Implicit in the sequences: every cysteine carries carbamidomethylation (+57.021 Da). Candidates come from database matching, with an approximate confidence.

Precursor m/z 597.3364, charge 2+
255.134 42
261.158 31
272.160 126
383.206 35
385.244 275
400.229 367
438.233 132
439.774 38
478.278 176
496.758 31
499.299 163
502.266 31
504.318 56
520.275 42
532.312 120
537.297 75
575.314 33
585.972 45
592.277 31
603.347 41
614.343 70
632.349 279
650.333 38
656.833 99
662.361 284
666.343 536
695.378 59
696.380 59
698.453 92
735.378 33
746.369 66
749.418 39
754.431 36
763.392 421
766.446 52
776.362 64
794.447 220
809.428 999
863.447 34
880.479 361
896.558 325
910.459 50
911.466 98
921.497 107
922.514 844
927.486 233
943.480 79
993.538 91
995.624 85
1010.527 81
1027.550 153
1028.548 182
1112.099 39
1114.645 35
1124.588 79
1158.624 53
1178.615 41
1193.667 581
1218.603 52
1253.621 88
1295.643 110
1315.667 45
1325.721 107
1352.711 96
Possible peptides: {"GK[+86.0368]LFYVPQR": 0.90}
Mods: hydroxyisobutyrylation on K2; Monoisotopic mass: 1192.6604 Da; Error: -1.8 ppm; Cleavages seen: 5 of 8; Source protein: ATP-binding cassette sub-family D member 3 (Abcd3, P55096); Species: Mus musculus; Observed mass: 1192.658 Da
Ion assignments:
255.134 42 b2-NH3
261.158 31 unknown
272.160 126 b2
383.206 35 y3-NH3
385.244 275 b3
400.229 367 y3
438.233 132 unknown
439.774 38 unknown
478.278 176 unknown
496.758 31 unknown
499.299 163 y4
502.266 31 unknown
504.318 56 a4
520.275 42 unknown
532.312 120 b4
537.297 75 unknown
575.314 33 unknown
585.972 45 unknown
592.277 31 unknown
603.347 41 unknown
614.343 70 unknown
632.349 279 unknown
650.333 38 unknown
656.833 99 unknown
662.361 284 y5
666.343 536 unknown
695.378 59 b5
696.380 59 unknown
698.453 92 unknown
735.378 33 unknown
746.369 66 unknown
749.418 39 unknown
754.431 36 unknown
763.392 421 unknown
766.446 52 a6
776.362 64 unknown
794.447 220 b6
809.428 999 y6
863.447 34 unknown
880.479 361 unknown
896.558 325 unknown
910.459 50 unknown
911.466 98 unknown
921.497 107 unknown
922.514 844 y7
927.486 233 unknown
943.480 79 unknown
993.538 91 unknown
995.624 85 unknown
1010.527 81 unknown
1027.550 153 unknown
1028.548 182 unknown
1112.099 39 unknown
1114.645 35 unknown
1124.588 79 unknown
1158.624 53 unknown
1178.615 41 unknown
1193.667 581 precursor
1218.603 52 unknown
1253.621 88 unknown
1295.643 110 unknown
1315.667 45 unknown
1325.721 107 unknown
1352.711 96 unknown

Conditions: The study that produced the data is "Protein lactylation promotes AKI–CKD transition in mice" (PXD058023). The sample derives from Mus musculus. Experimental condition: material: kidney. The protein sample was treated with trypsin for digestion. Instrument for these spectra: timsTOF Pro. Fragment m/z values are singly charged equivalents where a charge could be assigned, and as recorded otherwise.